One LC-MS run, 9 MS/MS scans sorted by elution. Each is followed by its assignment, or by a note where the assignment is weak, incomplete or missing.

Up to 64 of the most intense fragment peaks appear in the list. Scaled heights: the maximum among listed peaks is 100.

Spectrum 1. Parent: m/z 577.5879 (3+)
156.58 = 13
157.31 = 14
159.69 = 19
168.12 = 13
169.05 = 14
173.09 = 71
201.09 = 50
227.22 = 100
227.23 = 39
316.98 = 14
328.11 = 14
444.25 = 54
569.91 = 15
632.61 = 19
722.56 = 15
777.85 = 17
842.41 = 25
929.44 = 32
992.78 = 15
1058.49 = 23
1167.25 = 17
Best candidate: AEAGESQESSSSHPAEK (good)
Precursor error: +1.6 ppm | Protein: Protein TMED8 isoform X1 (tmed8, A0A2R8QAR5) | Order not fixed by the main ion series: A1-E2, A3-Q7, S10-H13, P14-K17
Assignments:
156.58 = 13 <unknown>
157.31 = 14 <unknown>
159.69 = 19 <unknown>
168.12 = 13 <unknown>
169.05 = 14 <unknown>
173.09 = 71 <a2>
201.09 = 50 <b2>
227.22 = 100 <unknown>
227.23 = 39 <unknown>
316.98 = 14 <unknown>
328.11 = 14 <unknown>
444.25 = 54 <y4>
569.91 = 15 <unknown>
632.61 = 19 <unknown>
722.56 = 15 <unknown>
777.85 = 17 <unknown>
842.41 = 25 <y8>
929.44 = 32 <y9>
992.78 = 15 <unknown>
1058.49 = 23 <y10>
1167.25 = 17 <unknown>

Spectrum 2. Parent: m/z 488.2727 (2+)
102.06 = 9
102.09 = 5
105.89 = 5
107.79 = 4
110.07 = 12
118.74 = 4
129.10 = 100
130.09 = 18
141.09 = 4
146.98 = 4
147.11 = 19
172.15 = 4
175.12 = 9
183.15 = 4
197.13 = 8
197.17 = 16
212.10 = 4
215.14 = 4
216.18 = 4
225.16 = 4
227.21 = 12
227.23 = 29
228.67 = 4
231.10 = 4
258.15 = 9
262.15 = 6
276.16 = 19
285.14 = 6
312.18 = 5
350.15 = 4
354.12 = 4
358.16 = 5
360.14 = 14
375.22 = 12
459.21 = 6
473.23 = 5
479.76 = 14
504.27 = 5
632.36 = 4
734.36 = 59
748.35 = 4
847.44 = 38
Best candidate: KITEEVEK (good)
Precursor error: +2.5 ppm | Protein: Mitofusin-2 (mfn2, A0A8M2BJP0) | Order not fixed by the main ion series: T3-E4
Assignments:
102.06 = 9 <immonium E>
102.09 = 5 <unknown>
105.89 = 5 <unknown>
107.79 = 4 <unknown>
110.07 = 12 <unknown>
118.74 = 4 <unknown>
129.10 = 100 <y1-H2O>
130.09 = 18 <y1-NH3>
141.09 = 4 <unknown>
146.98 = 4 <unknown>
147.11 = 19 <y1>
172.15 = 4 <unknown>
175.12 = 9 <unknown>
183.15 = 4 <unknown>
197.13 = 8 <unknown>
197.17 = 16 <unknown>
212.10 = 4 <unknown>
215.14 = 4 <unknown>
216.18 = 4 <unknown>
225.16 = 4 <b2-NH3>
227.21 = 12 <unknown>
227.23 = 29 <unknown>
228.67 = 4 <unknown>
231.10 = 4 <unknown>
258.15 = 9 <y2-H2O>
262.15 = 6 <unknown>
276.16 = 19 <y2>
285.14 = 6 <unknown>
312.18 = 5 <unknown>
350.15 = 4 <unknown>
354.12 = 4 <unknown>
358.16 = 5 <int(EEV)>
360.14 = 14 <int(TEE)>
375.22 = 12 <y3>
459.21 = 6 <int(TEEV)>
473.23 = 5 <int(ITEE)>
479.76 = 14 <p-NH3²⁺>
504.27 = 5 <y4>
632.36 = 4 <unknown>
734.36 = 59 <y6>
748.35 = 4 <unknown>
847.44 = 38 <y7>

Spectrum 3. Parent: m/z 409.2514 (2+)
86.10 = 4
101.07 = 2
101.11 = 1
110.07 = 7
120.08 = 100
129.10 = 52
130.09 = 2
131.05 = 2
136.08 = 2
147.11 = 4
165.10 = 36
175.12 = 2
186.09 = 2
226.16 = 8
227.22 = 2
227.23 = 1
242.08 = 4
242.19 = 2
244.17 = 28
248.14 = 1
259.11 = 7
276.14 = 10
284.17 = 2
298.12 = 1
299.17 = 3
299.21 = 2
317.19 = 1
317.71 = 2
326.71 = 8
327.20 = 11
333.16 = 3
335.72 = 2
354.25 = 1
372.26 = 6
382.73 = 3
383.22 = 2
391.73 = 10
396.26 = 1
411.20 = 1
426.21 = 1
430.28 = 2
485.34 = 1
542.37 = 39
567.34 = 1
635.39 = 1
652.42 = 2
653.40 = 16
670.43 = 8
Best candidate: FQGLKPK (good)
Precursor error: +3.0 ppm | Order not fixed by the main ion series: none
Assignments:
86.10 = 4 <immonium L/I>
101.07 = 2 <immonium Q>
101.11 = 1 <immonium K>
110.07 = 7 <unknown>
120.08 = 100 <immonium F>
129.10 = 52 <y1-H2O>
130.09 = 2 <y1-NH3>
131.05 = 2 <unknown>
136.08 = 2 <unknown>
147.11 = 4 <y1>
165.10 = 36 <unknown>
175.12 = 2 <unknown>
186.09 = 2 <unknown>
226.16 = 8 <y2-H2O>
227.22 = 2 <unknown>
227.23 = 1 <unknown>
242.08 = 4 <unknown>
242.19 = 2 <int(LK)>
244.17 = 28 <y2>
248.14 = 1 <a2>
259.11 = 7 <b2-NH3>
276.14 = 10 <b2>
284.17 = 2 <unknown>
298.12 = 1 <unknown>
299.17 = 3 <int(QGL)>
299.21 = 2 <int(GLK)>
317.19 = 1 <unknown>
317.71 = 2 <unknown>
326.71 = 8 <unknown>
327.20 = 11 <y6-NH3²⁺>
333.16 = 3 <b3>
335.72 = 2 <y6²⁺>
354.25 = 1 <y3-H2O>
372.26 = 6 <y3>
382.73 = 3 <unknown>
383.22 = 2 <unknown>
391.73 = 10 <unknown>
396.26 = 1 <int(GLKP)>
411.20 = 1 <unknown>
426.21 = 1 <unknown>
430.28 = 2 <unknown>
485.34 = 1 <y4>
542.37 = 39 <y5>
567.34 = 1 <unknown>
635.39 = 1 <unknown>
652.42 = 2 <unknown>
653.40 = 16 <y6-NH3>
670.43 = 8 <y6>

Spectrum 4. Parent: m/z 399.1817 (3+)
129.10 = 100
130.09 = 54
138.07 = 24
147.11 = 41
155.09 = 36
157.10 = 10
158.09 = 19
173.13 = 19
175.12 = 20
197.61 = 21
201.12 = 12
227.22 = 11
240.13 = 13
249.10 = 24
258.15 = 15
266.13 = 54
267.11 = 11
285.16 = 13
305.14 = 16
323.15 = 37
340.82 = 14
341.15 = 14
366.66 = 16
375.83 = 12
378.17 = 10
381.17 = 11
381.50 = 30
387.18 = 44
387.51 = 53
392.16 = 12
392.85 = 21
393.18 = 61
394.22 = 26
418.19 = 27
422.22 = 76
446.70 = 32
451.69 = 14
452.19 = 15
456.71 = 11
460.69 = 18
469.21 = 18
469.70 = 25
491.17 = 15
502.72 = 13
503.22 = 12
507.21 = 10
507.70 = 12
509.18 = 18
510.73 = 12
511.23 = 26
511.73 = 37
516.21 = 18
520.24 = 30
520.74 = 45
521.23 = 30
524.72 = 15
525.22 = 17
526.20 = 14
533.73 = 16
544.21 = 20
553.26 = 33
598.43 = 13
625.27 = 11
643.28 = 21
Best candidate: no reliable match

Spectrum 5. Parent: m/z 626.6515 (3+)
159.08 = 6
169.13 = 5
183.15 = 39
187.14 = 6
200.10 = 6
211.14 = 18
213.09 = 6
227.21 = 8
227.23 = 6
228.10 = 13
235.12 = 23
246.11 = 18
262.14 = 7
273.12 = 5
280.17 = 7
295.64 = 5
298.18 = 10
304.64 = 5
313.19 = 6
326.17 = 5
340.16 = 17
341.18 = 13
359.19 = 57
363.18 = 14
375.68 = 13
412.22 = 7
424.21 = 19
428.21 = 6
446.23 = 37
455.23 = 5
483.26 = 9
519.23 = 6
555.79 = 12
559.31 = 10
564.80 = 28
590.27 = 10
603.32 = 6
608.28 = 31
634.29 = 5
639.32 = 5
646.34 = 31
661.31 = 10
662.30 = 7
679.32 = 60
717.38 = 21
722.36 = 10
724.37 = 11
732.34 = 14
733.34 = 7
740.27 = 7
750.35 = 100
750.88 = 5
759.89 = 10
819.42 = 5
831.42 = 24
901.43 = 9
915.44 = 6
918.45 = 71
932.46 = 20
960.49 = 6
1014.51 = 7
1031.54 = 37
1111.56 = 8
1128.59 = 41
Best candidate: none found

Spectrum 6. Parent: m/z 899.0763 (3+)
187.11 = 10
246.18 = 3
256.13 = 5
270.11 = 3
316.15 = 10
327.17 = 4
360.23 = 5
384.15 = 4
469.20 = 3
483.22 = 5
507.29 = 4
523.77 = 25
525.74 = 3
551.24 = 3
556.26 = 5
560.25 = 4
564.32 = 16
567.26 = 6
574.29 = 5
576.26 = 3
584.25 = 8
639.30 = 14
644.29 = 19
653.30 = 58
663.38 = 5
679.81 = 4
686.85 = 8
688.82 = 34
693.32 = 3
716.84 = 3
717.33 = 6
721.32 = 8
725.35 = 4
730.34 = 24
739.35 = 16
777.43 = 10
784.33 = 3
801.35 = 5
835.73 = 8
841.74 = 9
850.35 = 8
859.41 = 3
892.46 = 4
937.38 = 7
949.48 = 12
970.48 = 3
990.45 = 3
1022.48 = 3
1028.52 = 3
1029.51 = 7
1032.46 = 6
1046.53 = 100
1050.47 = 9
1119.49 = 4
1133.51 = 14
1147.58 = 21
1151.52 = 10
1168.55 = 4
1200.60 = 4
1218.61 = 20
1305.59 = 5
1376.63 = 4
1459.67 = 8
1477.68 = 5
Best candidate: unknown

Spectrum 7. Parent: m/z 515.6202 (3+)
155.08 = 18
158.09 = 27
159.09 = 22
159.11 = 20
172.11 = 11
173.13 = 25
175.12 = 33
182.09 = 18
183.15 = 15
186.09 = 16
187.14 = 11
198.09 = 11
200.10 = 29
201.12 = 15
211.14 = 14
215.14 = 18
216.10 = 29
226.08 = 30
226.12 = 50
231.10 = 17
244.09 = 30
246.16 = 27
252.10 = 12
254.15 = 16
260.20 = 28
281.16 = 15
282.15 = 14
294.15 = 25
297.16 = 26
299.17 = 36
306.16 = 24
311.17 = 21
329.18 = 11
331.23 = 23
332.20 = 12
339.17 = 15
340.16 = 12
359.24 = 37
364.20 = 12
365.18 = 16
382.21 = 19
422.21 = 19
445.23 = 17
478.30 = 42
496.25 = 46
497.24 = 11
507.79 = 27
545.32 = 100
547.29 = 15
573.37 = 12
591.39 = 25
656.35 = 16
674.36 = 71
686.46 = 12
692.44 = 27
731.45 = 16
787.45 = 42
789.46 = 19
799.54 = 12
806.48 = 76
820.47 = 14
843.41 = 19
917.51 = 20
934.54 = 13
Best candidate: none found

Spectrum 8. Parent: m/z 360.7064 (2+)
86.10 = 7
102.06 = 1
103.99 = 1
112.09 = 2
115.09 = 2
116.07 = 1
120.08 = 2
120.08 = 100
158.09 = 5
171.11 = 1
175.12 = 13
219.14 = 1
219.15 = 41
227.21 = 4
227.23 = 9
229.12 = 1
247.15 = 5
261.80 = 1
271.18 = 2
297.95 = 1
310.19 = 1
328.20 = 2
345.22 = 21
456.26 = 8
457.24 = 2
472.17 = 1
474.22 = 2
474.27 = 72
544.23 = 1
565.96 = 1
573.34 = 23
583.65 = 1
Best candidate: unassigned

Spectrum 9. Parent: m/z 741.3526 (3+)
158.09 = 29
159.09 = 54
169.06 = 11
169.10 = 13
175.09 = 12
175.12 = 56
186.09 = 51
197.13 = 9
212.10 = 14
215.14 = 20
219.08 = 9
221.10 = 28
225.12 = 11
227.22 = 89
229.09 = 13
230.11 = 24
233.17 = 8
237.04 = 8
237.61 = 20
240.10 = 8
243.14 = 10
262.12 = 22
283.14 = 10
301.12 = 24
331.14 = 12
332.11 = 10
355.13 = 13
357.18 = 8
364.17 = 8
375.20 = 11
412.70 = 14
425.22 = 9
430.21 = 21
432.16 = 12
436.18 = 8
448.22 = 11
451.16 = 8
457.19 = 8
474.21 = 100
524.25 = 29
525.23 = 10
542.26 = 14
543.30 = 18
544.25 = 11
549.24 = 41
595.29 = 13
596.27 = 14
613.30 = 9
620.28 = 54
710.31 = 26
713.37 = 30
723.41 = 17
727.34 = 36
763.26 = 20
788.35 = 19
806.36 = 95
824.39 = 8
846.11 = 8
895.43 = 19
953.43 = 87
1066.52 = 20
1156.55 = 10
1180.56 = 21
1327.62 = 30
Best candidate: unassigned

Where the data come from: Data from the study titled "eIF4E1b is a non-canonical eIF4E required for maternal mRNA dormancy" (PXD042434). Source species: Danio rerio. Anti-GFP agarose immunoprecipitation from oocyte or embryo lysates, on-bead tryptic digestion; nanoLC (PepMap C18, 120 min gradient) on Orbitrap Exploris 480 or Orbitrap Eclipse with FAIMS, data-dependent acquisition. Protease used: trypsin. Fragmentation type: HCD.